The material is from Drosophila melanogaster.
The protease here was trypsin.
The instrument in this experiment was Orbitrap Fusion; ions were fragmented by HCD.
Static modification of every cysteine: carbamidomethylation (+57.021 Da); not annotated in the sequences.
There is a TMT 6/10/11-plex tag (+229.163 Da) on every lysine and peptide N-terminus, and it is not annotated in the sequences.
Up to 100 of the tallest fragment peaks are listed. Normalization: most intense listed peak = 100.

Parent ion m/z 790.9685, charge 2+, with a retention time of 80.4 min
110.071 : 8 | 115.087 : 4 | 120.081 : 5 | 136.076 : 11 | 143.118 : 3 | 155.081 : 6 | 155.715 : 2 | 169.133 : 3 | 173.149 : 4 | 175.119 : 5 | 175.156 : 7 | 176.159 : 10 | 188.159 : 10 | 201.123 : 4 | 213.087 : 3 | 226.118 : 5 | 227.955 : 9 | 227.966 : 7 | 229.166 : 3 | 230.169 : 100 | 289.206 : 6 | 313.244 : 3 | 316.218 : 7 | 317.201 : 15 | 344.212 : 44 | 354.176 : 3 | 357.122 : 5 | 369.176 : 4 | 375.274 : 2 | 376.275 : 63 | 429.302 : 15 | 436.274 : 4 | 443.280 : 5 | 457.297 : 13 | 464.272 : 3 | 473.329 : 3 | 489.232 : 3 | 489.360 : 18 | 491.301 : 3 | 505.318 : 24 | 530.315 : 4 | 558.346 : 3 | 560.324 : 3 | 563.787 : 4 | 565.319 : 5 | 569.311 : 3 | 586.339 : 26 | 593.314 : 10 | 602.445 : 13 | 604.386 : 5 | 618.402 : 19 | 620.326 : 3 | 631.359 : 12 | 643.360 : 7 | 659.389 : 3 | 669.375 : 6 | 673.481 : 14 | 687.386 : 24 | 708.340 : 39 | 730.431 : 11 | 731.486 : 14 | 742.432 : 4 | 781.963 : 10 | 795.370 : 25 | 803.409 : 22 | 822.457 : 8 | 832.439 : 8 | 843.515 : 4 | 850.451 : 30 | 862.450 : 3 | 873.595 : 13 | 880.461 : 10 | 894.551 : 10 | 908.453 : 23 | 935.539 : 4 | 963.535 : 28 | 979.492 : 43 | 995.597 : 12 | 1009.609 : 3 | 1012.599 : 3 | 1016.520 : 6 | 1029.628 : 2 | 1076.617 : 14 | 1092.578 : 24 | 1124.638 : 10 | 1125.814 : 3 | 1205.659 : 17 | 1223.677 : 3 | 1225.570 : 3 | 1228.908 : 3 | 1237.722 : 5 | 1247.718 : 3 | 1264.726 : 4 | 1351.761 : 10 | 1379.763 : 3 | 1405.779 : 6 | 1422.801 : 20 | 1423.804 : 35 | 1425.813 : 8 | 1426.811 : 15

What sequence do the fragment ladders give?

The precursor, m/z 790.9685 with charge state 2+, has neutral mass 1579.922 Da.

y series, reading in from the C-terminus, initial value water plus a proton (19.018):
y1 376.275: +357.257 = K(+229.16)
y2 489.360: +113.085 = L/I
y3 602.445: +113.085 = L/I
y4 673.481: +71.036 = A
y6 873.595: +200.114 = tentatively L/I + S, or T + V, order unknown
y? 1264.726: +391.131 = a gap of unknown composition
Subtract the last y ion from the whole peptide (MH+): 316.20 = S with the terminal +229.16

b ladder, starting at 1.007 for a proton, read from the N-terminus:
b1 317.201: +316.194 = S with the terminal +229.16
b2 464.272: +147.071 = F
b3 593.314: +129.042 = E
b4 708.340: +115.026 = D
b5 795.370: +87.030 = S
b6 908.453: +113.083 = L/I
b7 979.492: +71.039 = A
b8 1092.578: +113.086 = L/I
b9 1205.659: +113.081 = L/I
Last b ion to whole peptide (MH+, less water): 357.26 = K(+229.16)

Match = SFEDSIALIK, mass (calc.) = 1579.923 Da. Note that the steps do not separate L from I.

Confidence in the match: 99%
Peak labels: 120.081 imm F, 230.169 whole tag, 289.206 a1, 317.201 b1, 376.275 y1, 436.274 a2, 464.272 b2, 489.360 y2, 565.319 a3, 593.314 b3, 602.445 y3, 673.481 y4, 708.340 b4, 781.963 p-H2O^2, 795.370 b5, 873.595 y6, 880.461 a6, 908.453 b6, 979.492 b7, 1092.578 b8, 1205.659 b9, 1247.718 y9-NH3, 1264.726 y9